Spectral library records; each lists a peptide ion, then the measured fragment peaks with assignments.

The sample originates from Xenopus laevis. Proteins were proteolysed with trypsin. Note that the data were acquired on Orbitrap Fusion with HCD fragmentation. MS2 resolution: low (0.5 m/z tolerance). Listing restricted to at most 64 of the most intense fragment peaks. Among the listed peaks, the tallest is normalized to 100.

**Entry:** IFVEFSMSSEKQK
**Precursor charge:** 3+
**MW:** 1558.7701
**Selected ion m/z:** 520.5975
mass/charge  relative abundance  assignment
233.18  100  a2
120.17  65  imm. F
219.14  62
924.42  59  y8
229.10  54
1071.48  51  y9
261.12  49  b2
334.13  48
201.15  48
706.33  47  y6
536.43  45  y9 2+
925.41  37  y8 M+1
129.18  36
299.98  35
1072.44  32  y9 M+1
600.90  30  y10 2+
650.93  29
1200.48  27  y10
650.23  26  y11 2+
837.34  26  y7
416.07  23
147.08  23  y1
619.30  22  y5
403.21  21  y3
417.05  21
707.34  21
376.11  20
345.98  20
724.46  20
136.07  20
723.62  19  y12 2+
301.00  18
592.31  18
149.04  18
591.70  17  y10-H2O 2+
183.13  17
1201.50  17  y10 M+1
560.27  14
463.25  13
527.32  12  y9-H2O 2+
341.12  12
838.34  12  y7 M+1
342.14  11
926.37  10
419.14  10
1073.44  10
469.25  9
797.30  9
778.27  8
620.39  7  y5 M+1
1182.49  7  y10-H2O
907.48  7  y8-NH3
602.04  7
1054.44  6  y9-NH3
871.62  5
1183.47  5
944.51  5
1202.48  5
927.47  5
1055.48  5  y9-NH3 M+1
839.37  4
890.33  4
1074.54  4
805.94  3
Confidence in the match: 0.99

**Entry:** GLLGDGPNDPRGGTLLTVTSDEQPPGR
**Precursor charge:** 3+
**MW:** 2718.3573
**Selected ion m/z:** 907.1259
mass/charge  relative abundance  assignment
941.12  100  y18 2+
986.31  54  y9
941.92  41
426.15  40  y4
1132.72  35  y22 2+
987.38  29  y9 M+1
1218.67  28  y24 2+
885.30  28  y8
1186.52  18  y11
683.22  18  y6
1104.12  15  y21 2+
171.09  15  b2
1133.35  14
1085.41  14  y10
427.20  13  y4 M+1
1219.69  13
143.17  12
1190.23  12  y23 2+
1299.53  11  y12
684.35  11
1187.42  11  y11 M+1
1275.50  11  y25 2+
886.34  11  y8 M+1
798.22  10  y7
1086.38  10  y10 M+1
808.77  9  b17-H2O 2+
799.19  9
598.36  9
555.15  8
796.33  8
554.22  8  y5
228.06  8
889.35  8
723.51  7
760.96  7
1087.41  7
227.08  7
136.16  7
494.54  7
1250.90  7
767.53  7  b16 2+
1066.17  7
695.35  7
366.06  7
284.21  6  b3
667.44  6
617.14  6
129.14  6
1278.65  6
244.13  6
818.09  6  b17 2+
187.24  6
802.26  6
1021.40  6
579.34  6
199.20  6
581.41  6
513.17  5  b6
484.19  5
486.15  5
651.11  5
480.14  5
385.12  5
341.01  5  b4
Confidence in the match: 0.99

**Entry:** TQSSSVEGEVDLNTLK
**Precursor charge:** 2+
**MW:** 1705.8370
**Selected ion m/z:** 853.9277
mass/charge  relative abundance  assignment
230.07  100  b2
1117.44  82  y10
988.40  56  y9
1118.56  52  y10 M+1
1216.51  39  y11
129.08  38  y1-H2O
1478.58  37  y14 M+1
1477.68  33  y14
989.34  32  y9 M+1
588.28  31  y5
1390.64  31  y13
617.36  30
195.02  29
1304.52  25
1391.63  24  y13 M+1
1479.58  23
360.98  22  y3
802.22  22  y7
1099.38  21
704.42  21
703.27  20  y6
830.11  19
455.11  19
272.09  19
845.45  18
750.39  18
243.84  18
147.03  17  y1
1303.56  16  y12
317.00  16  b3
990.39  16
931.26  16  y8
315.11  15
915.73  15
136.08  15
555.08  15
175.14  15
327.06  15
1100.52  15
794.88  14
606.18  14
761.24  14
212.11  14
267.68  14
444.95  14
913.43  14  y8-H2O
695.18  14
571.91  13
410.06  13
786.97  13
226.12  13
456.06  13
562.23  12  a6
538.13  12
1199.62  12
1125.53  12
359.19  12
1218.40  12
554.15  12
1305.58  12
449.03  12
1007.72  11
656.09  11
1009.75  11
Confidence in the match: 0.99